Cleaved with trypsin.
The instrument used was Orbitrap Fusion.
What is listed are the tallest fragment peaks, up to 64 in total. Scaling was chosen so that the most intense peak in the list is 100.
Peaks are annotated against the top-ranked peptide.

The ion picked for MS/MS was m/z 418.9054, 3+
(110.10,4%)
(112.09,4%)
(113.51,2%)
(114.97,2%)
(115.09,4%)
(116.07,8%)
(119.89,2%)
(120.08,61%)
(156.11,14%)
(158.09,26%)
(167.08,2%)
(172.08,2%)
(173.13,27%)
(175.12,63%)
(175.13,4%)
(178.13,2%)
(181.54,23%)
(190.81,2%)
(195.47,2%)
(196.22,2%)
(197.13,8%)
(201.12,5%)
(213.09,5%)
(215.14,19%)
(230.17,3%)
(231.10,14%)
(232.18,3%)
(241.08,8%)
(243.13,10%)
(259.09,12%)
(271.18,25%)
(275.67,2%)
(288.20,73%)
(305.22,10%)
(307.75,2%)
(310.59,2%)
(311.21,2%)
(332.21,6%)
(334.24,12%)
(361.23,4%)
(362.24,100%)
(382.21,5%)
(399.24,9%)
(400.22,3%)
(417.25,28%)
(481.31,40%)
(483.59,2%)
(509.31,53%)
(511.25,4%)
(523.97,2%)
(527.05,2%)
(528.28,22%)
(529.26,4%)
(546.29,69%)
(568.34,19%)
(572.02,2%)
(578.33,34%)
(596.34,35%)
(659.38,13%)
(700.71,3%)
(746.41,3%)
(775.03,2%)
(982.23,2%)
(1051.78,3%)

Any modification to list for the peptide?
Yes, the peptide carries a TMTpro tag on the N-terminus.

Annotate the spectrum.
m/z 112.09: R-NH3 immonium
m/z 120.08: F immonium
m/z 158.09: y1-NH3
m/z 173.13: internal-SL-CO
m/z 175.12: y1
m/z 201.12: internal-SL
m/z 215.14: internal-LE-CO
m/z 231.10: internal-EE-CO
m/z 241.08: internal-EE-H2O
m/z 243.13: internal-LE
m/z 259.09: internal-EE
m/z 271.18: y2-NH3
m/z 288.20: y2
m/z 305.22: tag ion
m/z 334.24: a1
m/z 362.24: b1
m/z 399.24: y3-H2O
m/z 400.22: y3-NH3
m/z 417.25: y3
m/z 481.31: a2
m/z 509.31: b2
m/z 528.28: y4-H2O
m/z 529.26: y4-NH3
m/z 546.29: y4
m/z 568.34: a3
m/z 578.33: b3-H2O
m/z 596.34: b3
m/z 659.38: y5
m/z 746.41: y6

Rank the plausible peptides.
(+304.21)-GFSLEELR (0.99)

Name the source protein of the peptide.
Large ribosomal subunit protein eL13 (Rpl13, P47963), residues 75 to 82.

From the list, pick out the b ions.
b1, b2 and b3.